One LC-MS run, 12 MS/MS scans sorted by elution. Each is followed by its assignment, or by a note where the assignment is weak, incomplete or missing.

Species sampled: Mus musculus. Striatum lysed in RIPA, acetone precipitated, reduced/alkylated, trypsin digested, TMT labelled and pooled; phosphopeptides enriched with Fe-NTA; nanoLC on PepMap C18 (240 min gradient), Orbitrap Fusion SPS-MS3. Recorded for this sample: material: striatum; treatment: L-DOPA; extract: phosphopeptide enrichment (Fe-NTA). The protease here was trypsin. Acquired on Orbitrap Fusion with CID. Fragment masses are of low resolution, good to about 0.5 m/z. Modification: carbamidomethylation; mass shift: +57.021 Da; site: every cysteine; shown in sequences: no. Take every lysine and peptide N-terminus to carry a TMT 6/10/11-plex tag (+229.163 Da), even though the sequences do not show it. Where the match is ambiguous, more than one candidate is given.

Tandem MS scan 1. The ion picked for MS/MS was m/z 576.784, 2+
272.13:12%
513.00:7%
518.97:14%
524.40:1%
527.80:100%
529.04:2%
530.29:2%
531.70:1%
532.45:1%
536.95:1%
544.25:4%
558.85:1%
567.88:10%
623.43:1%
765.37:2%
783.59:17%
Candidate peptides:
  AAASPSS[+79.9663]PR | 0.85
  AAASPS[+79.9663]SPR | 0.05
Localization is not certain.
Interpreted peaks, assuming the first: {"y2": 272.13, "b4": 530.29, "b7-H3PO4": 783.59, "prec-H3PO4²⁺": 527.80, "prec-H2O²⁺": 567.88}

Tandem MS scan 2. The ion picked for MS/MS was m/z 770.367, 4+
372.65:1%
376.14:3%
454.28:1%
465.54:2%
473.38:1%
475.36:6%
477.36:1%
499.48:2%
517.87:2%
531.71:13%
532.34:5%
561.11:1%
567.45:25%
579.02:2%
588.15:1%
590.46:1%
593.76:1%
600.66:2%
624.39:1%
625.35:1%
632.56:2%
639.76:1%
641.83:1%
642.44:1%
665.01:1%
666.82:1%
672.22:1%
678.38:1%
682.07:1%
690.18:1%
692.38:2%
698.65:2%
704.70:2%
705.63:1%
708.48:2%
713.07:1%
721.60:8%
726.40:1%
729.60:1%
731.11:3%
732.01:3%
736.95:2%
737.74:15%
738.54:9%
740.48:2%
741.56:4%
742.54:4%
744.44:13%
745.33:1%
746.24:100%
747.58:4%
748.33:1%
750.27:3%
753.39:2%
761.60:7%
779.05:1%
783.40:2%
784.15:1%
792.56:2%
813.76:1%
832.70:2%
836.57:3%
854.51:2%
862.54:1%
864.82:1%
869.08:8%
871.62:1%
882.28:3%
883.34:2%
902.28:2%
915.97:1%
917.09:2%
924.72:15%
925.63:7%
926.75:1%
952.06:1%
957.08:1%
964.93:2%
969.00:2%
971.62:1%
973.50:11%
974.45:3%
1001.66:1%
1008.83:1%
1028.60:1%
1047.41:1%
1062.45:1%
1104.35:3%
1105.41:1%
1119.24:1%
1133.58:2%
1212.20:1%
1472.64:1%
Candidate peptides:
  HQEETAHAPGQPLHCSTGS[+79.9663]PGDVK | 0.75
  HQEETAHAPGQPLHCS[+79.9663]TGSPGDVK | 0.10
  HQEETAHAPGQPLHCST[+79.9663]GSPGDVK | 0.10
Localization is not certain.
Interpreted peaks, assuming the first: {"y1": 376.14, "y2": 475.36, "y5": 744.44, "y13²⁺": 832.70, "y16²⁺": 973.50, "b4": 753.39, "b5": 854.51, "b7²⁺": 531.71, "b8": 1133.58, "b8²⁺": 567.45, "b14²⁺": 882.28, "y16-H3PO4²⁺ or y15²⁺": 924.72, "prec-H3PO4⁴⁺": 746.24, "y5 M+1": 745.33}

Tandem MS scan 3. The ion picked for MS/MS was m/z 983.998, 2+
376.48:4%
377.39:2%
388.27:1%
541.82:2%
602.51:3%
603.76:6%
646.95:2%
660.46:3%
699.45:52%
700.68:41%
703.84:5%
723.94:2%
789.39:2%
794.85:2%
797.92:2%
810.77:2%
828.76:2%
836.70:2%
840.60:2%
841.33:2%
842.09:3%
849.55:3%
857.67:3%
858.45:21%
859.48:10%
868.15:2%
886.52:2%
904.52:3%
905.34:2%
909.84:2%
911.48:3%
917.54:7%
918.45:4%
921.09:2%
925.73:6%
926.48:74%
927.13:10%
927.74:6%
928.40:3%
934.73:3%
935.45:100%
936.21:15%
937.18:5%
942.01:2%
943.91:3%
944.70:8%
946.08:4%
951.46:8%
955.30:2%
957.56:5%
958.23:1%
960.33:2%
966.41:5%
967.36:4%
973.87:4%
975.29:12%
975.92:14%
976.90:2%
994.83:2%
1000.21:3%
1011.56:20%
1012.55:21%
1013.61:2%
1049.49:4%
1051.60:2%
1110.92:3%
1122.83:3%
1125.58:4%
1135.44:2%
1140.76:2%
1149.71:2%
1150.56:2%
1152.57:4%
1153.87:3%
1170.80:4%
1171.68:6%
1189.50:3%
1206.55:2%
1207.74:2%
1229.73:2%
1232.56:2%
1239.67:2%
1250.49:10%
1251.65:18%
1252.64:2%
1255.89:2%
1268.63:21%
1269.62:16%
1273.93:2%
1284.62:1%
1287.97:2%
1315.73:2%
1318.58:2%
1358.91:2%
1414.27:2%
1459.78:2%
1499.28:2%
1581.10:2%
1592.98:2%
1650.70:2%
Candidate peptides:
  GTSQVSS[+79.9663]PSQPPEK | 0.90
  GTSQVS[+79.9663]SPSQPPEK | 0.05
Localization is not certain.
Interpreted peaks, assuming the first: {"y1": 376.48, "y3": 602.51, "y4": 699.45, "y7": 1011.56, "b10": 1268.63, "b7-H3PO4": 858.45, "b10-H3PO4": 1170.80, "b10-H2O": 1250.49, "b10-NH3": 1251.65, "prec-H3PO4²⁺": 935.45, "prec-H2O²⁺": 975.29, "prec-NH3²⁺": 975.92, "b7-H3PO4 M+1": 859.48, "b10-NH3 M+1": 1252.64, "b10 M+1": 1269.62}

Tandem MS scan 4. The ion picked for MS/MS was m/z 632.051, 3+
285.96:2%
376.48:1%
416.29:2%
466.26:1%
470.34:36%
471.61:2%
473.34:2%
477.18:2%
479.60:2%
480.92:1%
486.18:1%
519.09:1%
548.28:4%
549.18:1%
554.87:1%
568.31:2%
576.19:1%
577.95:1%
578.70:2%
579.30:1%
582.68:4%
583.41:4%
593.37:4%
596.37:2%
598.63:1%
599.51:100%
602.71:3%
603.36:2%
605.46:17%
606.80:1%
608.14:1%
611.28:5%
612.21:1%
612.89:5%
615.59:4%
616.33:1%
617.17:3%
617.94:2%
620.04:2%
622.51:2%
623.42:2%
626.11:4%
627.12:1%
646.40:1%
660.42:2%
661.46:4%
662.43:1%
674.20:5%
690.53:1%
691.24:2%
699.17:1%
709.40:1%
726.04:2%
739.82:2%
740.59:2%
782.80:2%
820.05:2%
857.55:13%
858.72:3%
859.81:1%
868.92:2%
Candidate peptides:
  SVPKS[+79.9663]PVLATK | 0.99
Interpreted peaks: {"y3": 548.28, "y4": 661.46, "y6": 857.55, "b8²⁺": 674.20, "b5-H3PO4²⁺": 470.34, "prec-H3PO4³⁺": 599.51, "prec-H2O³⁺": 626.11, "y3 M+1": 549.18, "y4 M+1": 662.43, "y6 M+1": 858.72}

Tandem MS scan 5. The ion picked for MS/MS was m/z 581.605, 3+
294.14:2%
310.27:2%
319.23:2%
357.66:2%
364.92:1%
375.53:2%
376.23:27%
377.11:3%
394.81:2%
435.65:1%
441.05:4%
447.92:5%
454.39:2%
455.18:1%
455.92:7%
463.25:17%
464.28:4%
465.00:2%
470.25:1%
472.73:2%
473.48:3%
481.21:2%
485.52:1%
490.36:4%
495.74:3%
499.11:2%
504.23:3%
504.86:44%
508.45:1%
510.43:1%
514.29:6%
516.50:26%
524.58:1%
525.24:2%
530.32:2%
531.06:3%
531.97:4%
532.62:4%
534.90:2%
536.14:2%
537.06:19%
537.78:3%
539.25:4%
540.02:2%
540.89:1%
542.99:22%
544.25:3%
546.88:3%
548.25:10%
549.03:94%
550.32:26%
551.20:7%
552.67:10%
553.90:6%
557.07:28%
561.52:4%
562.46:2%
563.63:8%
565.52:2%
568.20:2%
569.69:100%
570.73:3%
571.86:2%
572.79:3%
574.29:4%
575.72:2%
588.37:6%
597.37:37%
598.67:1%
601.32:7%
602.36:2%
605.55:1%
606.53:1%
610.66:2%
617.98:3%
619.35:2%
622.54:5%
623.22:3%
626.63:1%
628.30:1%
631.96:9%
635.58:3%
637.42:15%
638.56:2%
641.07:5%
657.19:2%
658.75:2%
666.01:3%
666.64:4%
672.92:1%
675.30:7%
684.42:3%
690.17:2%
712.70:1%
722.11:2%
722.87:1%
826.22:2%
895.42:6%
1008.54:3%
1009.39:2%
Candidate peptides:
  T[+79.9663]VSDNS[+79.9663]LSSSK | 0.55
  TVS[+79.9663]DNS[+79.9663]LSSSK | 0.35
  T[+79.9663]VS[+79.9663]DNSLSSSK | 0.05
Localization is not certain.
Interpreted peaks, assuming the first: {"y1": 376.23, "y2": 463.25, "y3": 550.32, "y4": 637.42, "y7²⁺": 516.50, "b8²⁺": 597.37, "b6-H3PO4": 895.42, "b7-H3PO4": 1008.54, "b7-H3PO4²⁺": 504.86, "b8-H3PO4²⁺": 548.25, "b9-H2O²⁺": 631.96, "prec-H3PO4³⁺": 549.03, "y1 M+1": 377.11, "y2 M+1": 464.28, "y3 M+1": 551.20, "y4 M+1": 638.56, "b7-H3PO4 M+1": 1009.39}

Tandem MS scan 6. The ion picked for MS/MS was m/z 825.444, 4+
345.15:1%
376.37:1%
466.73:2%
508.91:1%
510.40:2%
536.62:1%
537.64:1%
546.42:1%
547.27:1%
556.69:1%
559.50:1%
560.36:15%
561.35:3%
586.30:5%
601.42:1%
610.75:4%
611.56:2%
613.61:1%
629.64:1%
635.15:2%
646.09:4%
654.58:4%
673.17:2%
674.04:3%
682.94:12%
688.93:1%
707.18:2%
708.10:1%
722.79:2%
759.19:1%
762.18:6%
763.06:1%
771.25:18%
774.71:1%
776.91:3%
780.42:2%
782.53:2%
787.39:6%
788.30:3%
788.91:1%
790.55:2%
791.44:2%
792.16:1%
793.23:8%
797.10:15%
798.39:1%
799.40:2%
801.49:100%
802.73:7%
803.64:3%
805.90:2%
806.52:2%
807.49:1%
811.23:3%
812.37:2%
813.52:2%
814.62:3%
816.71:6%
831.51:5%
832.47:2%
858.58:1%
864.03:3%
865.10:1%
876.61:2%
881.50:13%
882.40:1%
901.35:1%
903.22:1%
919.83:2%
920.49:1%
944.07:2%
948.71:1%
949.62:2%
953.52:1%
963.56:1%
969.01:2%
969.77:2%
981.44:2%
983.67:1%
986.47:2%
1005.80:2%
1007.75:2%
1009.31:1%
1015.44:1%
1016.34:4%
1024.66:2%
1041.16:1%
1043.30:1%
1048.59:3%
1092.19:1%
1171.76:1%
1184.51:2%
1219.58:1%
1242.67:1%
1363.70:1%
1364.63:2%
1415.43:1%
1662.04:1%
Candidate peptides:
  DKTESVTSGPLSPEGSPSKS[+79.9663]PSK | 0.80
  DKTESVTSGPLSPEGSPS[+79.9663]KSPSK | 0.10
Localization is not certain.
Interpreted peaks, assuming the first: {"y3": 560.36, "y7²⁺": 635.15, "y14³⁺": 646.09, "b4²⁺": 466.73, "b5²⁺": 510.40, "b11²⁺": 787.39, "b16²⁺": 1016.34, "y12-H3PO4²⁺": 814.62, "b20-H3PO4³⁺": 881.50, "y11-H3PO4²⁺ or y10²⁺": 771.25, "y3 M+1": 561.35}

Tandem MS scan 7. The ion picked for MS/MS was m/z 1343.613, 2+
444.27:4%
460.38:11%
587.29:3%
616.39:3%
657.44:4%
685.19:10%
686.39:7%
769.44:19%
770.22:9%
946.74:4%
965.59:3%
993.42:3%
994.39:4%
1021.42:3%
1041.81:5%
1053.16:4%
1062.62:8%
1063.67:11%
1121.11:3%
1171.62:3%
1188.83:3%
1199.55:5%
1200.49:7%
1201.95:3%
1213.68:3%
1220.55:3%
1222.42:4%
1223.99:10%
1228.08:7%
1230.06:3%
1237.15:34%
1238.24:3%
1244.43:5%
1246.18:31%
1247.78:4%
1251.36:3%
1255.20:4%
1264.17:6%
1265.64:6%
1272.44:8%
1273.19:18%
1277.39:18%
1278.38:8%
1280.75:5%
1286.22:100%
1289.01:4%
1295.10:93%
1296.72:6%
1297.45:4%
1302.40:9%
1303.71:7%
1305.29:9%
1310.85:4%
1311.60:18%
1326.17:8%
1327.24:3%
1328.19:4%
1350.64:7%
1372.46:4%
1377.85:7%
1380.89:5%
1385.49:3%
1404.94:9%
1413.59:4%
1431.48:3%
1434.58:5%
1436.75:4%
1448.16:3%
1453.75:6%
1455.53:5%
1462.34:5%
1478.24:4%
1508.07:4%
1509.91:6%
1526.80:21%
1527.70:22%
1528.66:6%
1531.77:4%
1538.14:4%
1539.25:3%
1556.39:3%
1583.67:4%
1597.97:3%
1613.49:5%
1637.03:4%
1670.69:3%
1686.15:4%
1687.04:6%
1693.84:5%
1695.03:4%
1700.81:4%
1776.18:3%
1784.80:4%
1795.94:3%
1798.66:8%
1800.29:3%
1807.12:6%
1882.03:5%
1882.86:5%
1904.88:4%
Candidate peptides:
  DVATS[+79.9663]PIS[+79.9663]PTENNTTPPDALTR | 0.95
Interpreted peaks: {"y4": 460.38, "y7": 769.44, "y11": 1199.55, "y14": 1526.80, "y15": 1693.84, "b2": 444.27, "b4": 616.39, "b7": 993.42, "y12-NH3": 1311.60, "b5-H3PO4": 685.19, "b8-H3PO4": 1062.62, "b12-H2O": 1583.67, "a7": 965.59, "prec-H3PO4²⁺": 1295.10, "y14 M+1": 1527.70, "y15 M+1": 1695.03}

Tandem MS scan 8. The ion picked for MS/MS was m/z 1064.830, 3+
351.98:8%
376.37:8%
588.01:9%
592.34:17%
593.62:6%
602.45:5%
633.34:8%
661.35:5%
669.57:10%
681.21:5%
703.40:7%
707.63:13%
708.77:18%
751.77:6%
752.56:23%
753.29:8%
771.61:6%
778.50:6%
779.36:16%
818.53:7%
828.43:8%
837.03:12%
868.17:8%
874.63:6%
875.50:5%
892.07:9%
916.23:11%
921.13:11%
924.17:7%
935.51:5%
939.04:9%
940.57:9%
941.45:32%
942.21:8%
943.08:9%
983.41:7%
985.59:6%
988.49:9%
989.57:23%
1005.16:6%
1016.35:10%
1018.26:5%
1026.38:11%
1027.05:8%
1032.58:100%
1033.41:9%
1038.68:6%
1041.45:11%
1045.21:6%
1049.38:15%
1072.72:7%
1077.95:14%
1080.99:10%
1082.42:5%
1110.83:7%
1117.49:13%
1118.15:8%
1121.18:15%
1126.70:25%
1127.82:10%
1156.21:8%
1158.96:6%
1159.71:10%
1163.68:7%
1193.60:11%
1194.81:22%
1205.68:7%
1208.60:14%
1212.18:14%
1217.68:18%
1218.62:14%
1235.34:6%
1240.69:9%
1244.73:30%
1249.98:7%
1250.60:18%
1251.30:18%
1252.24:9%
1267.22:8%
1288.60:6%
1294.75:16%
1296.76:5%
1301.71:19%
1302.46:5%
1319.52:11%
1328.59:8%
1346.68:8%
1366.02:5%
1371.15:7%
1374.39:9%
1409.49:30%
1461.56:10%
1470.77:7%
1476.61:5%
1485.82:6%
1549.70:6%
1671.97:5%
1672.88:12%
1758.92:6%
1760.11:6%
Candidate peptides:
  KDSEGYSES[+79.9663]PDLEFEYADTDK | 0.80
  KDSEGYS[+79.9663]ESPDLEFEYADTDK | 0.10
  KDS[+79.9663]EGYSESPDLEFEYADTDK | 0.05
Localization is not certain.
Interpreted peaks, assuming the first: {"y1": 376.37, "y3": 592.34, "y4": 707.63, "y5": 778.50, "y6": 941.45, "y8": 1217.68, "y9": 1346.68, "y12": 1671.97, "b2²⁺": 351.98, "b12²⁺": 924.17, "b13²⁺": 988.49, "b15²⁺": 1126.70, "b20²⁺": 1409.49, "y9-H2O": 1328.59, "y14-H3PO4²⁺": 935.51, "y18-H2O²⁺": 1193.60, "y20-H2O²⁺": 1294.75, "b3-H2O": 771.61, "b11-H3PO4²⁺": 818.53, "b15-H2O²⁺": 1117.49, "b16-H3PO4²⁺": 1158.96, "b17-H3PO4²⁺": 1194.81, "prec-H3PO4³⁺": 1032.58, "y8 M+1": 1218.62}

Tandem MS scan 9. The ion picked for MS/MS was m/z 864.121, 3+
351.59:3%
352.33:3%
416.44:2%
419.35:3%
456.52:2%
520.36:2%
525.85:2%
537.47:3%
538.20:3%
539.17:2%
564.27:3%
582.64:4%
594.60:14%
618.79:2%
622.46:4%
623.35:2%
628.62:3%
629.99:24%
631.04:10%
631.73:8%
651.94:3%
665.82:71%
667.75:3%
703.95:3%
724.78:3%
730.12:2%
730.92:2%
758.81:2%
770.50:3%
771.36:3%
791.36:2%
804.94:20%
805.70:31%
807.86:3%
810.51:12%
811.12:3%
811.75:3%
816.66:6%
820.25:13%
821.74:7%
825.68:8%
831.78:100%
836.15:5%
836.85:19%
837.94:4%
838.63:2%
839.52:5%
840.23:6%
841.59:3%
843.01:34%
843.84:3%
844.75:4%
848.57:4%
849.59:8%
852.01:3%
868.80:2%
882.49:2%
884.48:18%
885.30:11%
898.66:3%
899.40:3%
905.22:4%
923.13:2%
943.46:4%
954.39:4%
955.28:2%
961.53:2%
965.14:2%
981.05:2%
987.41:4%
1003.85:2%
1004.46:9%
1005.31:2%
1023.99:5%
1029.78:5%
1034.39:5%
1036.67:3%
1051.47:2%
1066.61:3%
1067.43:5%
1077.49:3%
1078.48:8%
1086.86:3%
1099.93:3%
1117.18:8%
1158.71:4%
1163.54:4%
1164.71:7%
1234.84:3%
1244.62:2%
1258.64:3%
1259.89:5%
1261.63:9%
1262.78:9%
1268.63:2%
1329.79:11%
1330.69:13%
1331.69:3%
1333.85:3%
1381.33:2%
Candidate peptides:
  KDEWGLAAPIS[+79.9663]PGPLTPM[+15.9949]R | 0.99
Interpreted peaks: {"y4": 520.36, "y8": 884.48, "y9": 1051.47, "y11": 1261.63, "y11²⁺": 631.73, "b6²⁺": 594.60, "b7²⁺": 629.99, "b8": 1329.79, "b8²⁺": 665.82, "y10-H3PO4": 1066.61, "b11-H3PO4²⁺": 804.94, "prec-H3PO4³⁺": 831.78, "y8 M+1": 885.30, "y11 M+1": 1262.78}

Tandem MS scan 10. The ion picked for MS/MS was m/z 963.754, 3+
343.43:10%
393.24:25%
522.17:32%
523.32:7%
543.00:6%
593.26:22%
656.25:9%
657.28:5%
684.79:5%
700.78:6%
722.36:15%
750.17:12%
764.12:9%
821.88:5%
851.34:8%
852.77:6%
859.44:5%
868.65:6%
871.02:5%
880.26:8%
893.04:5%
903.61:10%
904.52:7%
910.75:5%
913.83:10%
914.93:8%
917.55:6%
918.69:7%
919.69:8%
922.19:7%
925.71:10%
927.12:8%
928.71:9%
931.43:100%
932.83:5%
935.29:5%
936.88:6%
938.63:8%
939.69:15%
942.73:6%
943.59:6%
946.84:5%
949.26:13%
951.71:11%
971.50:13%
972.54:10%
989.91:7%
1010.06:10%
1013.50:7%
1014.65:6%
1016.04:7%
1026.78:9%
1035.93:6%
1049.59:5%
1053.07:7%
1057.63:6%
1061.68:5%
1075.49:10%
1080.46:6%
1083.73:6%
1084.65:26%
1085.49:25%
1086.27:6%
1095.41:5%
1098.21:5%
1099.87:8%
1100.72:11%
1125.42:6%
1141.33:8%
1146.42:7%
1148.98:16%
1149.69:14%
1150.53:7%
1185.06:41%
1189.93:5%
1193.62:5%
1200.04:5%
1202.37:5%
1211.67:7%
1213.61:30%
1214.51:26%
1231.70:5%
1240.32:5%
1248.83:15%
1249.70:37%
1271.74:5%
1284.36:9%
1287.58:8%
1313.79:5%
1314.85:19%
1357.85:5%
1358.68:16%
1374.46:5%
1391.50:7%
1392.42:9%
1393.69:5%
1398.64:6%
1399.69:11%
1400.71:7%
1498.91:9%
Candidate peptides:
  LPSESDLLEGEVT[+79.9663]DEDEEAEMSR | 0.99
Interpreted peaks: {"y3": 393.24, "y4": 522.17, "y5": 593.26, "y6": 722.36, "y7": 851.34, "y9": 1095.41, "y11": 1391.50, "y15²⁺": 903.61, "b4": 656.25, "b7": 971.50, "b9": 1213.61, "b11": 1399.69, "b12": 1498.91, "b12²⁺": 750.17, "b18²⁺": 1148.98, "b20²⁺": 1248.83, "b21²⁺": 1314.85, "y8-NH3": 949.26, "y11-NH3": 1374.46, "b17-H2O²⁺": 1075.49, "b18-H3PO4²⁺": 1099.87, "b20-H3PO4²⁺": 1200.04, "b8 or b17²⁺": 1084.65, "prec-H3PO4³⁺": 931.43, "y4 M+1": 523.32, "b4 M+1": 657.28, "b7 M+1": 972.54, "b9 M+1": 1214.51, "b11 M+1": 1400.71}

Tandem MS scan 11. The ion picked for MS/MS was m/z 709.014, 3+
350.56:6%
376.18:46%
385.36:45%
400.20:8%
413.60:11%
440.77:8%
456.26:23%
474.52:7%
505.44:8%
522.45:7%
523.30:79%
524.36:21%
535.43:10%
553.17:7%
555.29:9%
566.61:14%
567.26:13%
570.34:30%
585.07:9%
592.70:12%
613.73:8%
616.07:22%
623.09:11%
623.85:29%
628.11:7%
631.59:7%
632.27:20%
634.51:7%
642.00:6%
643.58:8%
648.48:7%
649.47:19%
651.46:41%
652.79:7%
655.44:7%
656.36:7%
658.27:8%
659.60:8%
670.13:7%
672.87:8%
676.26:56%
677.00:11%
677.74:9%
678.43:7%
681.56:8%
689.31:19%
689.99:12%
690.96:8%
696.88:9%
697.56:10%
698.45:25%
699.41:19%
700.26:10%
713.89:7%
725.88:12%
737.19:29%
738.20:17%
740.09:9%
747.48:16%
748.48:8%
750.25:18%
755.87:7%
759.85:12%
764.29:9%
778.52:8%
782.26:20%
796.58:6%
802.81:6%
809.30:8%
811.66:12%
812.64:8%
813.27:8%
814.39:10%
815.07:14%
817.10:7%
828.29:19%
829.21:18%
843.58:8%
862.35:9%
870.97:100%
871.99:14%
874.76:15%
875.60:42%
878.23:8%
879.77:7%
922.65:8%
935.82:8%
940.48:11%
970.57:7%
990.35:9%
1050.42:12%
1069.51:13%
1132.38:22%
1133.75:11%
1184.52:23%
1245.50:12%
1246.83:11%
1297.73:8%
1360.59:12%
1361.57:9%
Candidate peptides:
  SS[+79.9663]LETLEDIEENAPLR | 0.80
  SSLET[+79.9663]LEDIEENAPLR | 0.10
  S[+79.9663]SLETLEDIEENAPLR | 0.10
Localization is not certain.
Interpreted peaks, assuming the first: {"y3": 385.36, "y4": 456.26, "y5": 570.34, "y6": 699.41, "y7": 828.29, "b6": 940.48, "b7": 1069.51, "b8": 1184.52, "b9": 1297.73, "b9²⁺": 649.47, "b10²⁺": 713.89, "b11²⁺": 778.52, "b13²⁺": 870.97, "y13-H2O²⁺": 755.87, "prec-H3PO4³⁺": 676.26}

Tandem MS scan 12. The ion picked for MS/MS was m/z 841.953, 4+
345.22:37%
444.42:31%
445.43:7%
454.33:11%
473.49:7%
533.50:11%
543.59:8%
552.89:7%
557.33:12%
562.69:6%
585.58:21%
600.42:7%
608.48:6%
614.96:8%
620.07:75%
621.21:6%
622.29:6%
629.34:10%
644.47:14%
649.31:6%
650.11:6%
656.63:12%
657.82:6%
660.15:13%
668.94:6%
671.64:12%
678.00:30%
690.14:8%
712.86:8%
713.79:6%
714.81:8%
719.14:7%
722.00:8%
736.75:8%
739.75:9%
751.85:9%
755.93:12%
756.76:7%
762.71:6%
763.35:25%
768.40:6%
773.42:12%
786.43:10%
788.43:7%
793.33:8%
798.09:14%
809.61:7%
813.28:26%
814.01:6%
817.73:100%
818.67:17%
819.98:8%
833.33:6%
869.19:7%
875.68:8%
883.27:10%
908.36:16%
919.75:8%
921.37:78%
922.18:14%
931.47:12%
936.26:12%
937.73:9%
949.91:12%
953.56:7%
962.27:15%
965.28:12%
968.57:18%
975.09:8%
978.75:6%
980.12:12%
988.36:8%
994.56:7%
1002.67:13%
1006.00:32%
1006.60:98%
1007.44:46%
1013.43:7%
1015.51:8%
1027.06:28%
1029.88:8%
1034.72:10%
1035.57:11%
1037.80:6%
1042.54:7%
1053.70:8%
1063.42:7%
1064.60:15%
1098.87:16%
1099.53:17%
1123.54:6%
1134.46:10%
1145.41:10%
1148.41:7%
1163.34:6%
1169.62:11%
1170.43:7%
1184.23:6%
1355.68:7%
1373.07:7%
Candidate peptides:
  ISILPQKPYNDIGIGQS[+79.9663]QDDSIVGLR | 0.80
  ISILPQKPYNDIGIGQSQDDS[+79.9663]IVGLR | 0.20
Localization is not certain.
Interpreted peaks, assuming the first: {"y3": 345.22, "y4": 444.42, "y5": 557.33, "y6": 644.47, "y9": 1002.67, "y10": 1169.62, "y10²⁺": 585.58, "y12²⁺": 678.00, "y14²⁺": 763.35, "b3": 543.59, "b4": 656.63, "b7²⁺": 620.07, "b12²⁺": 921.37, "b13²⁺": 949.91, "b14²⁺": 1006.60, "b15²⁺": 1034.72, "b16²⁺": 1098.87, "y11-H3PO4²⁺": 600.42, "prec-H3PO4⁴⁺": 817.73, "y4 M+1": 445.43, "b4 M+1": 657.82, "y10 M+1": 1170.43}